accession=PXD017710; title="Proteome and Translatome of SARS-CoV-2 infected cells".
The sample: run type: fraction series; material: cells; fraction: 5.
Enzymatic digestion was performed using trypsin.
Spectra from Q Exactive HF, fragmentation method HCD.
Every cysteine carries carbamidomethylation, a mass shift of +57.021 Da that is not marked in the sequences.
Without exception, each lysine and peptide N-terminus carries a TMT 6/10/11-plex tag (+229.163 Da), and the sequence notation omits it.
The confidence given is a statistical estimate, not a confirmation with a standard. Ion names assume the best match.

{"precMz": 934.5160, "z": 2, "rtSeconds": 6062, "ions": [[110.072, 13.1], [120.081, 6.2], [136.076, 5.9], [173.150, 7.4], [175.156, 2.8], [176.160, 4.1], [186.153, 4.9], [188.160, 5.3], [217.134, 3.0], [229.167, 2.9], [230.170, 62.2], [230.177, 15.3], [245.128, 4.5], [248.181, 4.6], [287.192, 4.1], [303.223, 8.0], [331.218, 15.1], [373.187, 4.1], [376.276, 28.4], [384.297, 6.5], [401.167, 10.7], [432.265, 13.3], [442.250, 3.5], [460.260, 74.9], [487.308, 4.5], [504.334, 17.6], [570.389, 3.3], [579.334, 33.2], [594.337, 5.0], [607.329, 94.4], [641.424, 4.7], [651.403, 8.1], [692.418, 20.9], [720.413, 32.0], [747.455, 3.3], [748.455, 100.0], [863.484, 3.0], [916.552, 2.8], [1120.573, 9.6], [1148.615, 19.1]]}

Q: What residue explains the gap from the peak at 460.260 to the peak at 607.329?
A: The peaks are 147.069 apart, matching phenylalanine (F) with residue mass 147.068.

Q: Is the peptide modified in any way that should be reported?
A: No modifications to list.

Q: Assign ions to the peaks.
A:
120.08  imm F
217.13  internal-PF-CO
230.17  intact tag
245.13  internal-PF
303.22  a1
331.22  b1
373.19  internal-PFQ
376.28  y1
401.17  internal-PSTD
432.27  a2
442.25  b2-H2O
460.26  b2
487.31  y2-NH3
504.33  y2
579.33  a3
607.33  b3
651.40  y3
692.42  a4
720.41  b4
748.46  y4
863.48  y5
1120.57  b8
1148.62  y8

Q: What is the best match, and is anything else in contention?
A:
* TEFIPSTDPFQK, very strong, 99%

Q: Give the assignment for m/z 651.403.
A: The signal at m/z 651.403 is annotated y3: the last 3 residues (FQK), charge 1+.

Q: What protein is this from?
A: Coiled-coil domain-containing protein 134 (CCDC134, Q9H6E4), residues 187 to 198.

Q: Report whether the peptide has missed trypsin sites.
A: No missed cleavages.